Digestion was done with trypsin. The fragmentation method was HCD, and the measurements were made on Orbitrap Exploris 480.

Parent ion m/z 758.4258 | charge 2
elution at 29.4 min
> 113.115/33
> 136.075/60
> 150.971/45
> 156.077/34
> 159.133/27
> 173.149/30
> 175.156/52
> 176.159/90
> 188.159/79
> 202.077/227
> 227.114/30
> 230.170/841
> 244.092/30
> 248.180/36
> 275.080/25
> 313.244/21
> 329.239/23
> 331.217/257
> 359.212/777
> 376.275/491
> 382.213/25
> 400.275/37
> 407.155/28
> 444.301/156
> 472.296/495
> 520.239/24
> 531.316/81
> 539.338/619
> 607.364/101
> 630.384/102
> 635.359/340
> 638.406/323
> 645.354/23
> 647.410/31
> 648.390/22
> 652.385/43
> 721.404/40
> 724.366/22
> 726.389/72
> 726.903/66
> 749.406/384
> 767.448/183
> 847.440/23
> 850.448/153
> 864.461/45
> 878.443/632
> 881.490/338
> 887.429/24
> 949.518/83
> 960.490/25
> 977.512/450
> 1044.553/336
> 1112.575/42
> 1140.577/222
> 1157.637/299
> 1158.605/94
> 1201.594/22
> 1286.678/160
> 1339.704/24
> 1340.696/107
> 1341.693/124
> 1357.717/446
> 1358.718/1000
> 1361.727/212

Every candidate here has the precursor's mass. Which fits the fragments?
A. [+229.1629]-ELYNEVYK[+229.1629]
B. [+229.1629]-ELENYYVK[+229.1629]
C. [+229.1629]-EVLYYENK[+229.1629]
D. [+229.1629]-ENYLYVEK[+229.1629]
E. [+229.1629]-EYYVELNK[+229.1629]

A.

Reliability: confident, 99%
Peaks accounted for: [(136.075, "imm. Y"), (230.170, "whole tag"), (244.092, "NE internal"), (331.217, "a1"), (359.212, "b1"), (376.275, "y1"), (407.155, "YNE internal"), (444.301, "a2"), (472.296, "b2"), (520.239, "LYNE internal"), (539.338, "y2"), (607.364, "a3"), (635.359, "b3"), (638.406, "y3"), (721.404, "a4"), (749.406, "b4"), (767.448, "y4"), (850.448, "a5"), (864.461, "y5-NH3"), (878.443, "b5"), (881.490, "y5"), (949.518, "a6"), (960.490, "b6-NH3"), (977.512, "b6"), (1044.553, "y6"), (1112.575, "a7"), (1140.577, "b7"), (1157.637, "y7")]